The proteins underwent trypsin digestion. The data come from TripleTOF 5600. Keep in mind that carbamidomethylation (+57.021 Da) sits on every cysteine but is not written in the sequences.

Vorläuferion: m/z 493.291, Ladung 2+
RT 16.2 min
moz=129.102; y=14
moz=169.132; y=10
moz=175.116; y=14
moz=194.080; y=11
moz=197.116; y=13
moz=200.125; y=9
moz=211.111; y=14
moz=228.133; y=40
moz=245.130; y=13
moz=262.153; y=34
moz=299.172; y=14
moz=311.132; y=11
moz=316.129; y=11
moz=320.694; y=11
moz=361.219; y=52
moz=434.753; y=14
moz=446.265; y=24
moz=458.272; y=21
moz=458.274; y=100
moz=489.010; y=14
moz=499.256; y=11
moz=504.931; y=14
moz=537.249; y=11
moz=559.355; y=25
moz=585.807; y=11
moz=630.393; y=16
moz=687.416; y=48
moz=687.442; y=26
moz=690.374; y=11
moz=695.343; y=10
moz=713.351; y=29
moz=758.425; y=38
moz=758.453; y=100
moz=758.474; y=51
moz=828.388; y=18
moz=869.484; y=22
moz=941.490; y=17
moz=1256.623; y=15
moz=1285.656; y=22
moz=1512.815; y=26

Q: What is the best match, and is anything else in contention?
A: VQAGAISALR, 99%

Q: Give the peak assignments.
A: y1 at 175.116 | b2-17 at 211.111 | b2 at 228.133 | b3 at 299.172 | y9-18^2 at 434.753 | y4 at 446.265 | y5 at 559.355 | y6 at 630.393 | y7 at 687.416 | y8 at 758.453 | y9-17 at 869.484

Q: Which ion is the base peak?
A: m/z 758.453 is assigned as y8, that is, the last 8 residues (AGAISALR), charge 1+.

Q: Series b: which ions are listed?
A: b2 and b3.

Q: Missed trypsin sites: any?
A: No, none.

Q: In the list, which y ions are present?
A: y1, y4, y5, y6, y7 and y8.